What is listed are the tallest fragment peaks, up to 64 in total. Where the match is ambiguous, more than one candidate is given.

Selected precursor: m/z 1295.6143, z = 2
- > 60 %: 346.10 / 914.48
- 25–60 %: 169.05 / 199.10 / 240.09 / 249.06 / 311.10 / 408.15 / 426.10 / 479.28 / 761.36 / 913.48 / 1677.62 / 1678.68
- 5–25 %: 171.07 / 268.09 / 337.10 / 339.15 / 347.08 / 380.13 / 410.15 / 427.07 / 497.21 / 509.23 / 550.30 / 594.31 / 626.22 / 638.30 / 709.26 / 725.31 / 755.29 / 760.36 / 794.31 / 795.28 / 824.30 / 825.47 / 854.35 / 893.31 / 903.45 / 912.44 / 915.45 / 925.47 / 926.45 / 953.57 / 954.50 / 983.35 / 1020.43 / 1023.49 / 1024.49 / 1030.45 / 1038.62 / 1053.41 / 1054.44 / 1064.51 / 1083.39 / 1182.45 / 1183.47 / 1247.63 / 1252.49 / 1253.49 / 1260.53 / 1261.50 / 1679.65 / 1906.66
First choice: none found

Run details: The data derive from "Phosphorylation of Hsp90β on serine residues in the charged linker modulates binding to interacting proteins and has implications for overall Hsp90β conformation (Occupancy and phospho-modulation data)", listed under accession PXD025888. Sampled organism(s): Homo sapiens. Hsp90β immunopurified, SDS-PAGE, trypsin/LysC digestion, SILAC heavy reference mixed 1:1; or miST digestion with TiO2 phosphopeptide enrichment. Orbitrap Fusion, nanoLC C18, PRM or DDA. Recorded on Orbitrap Fusion. Fragment m/z values are accurate only to about 0.5.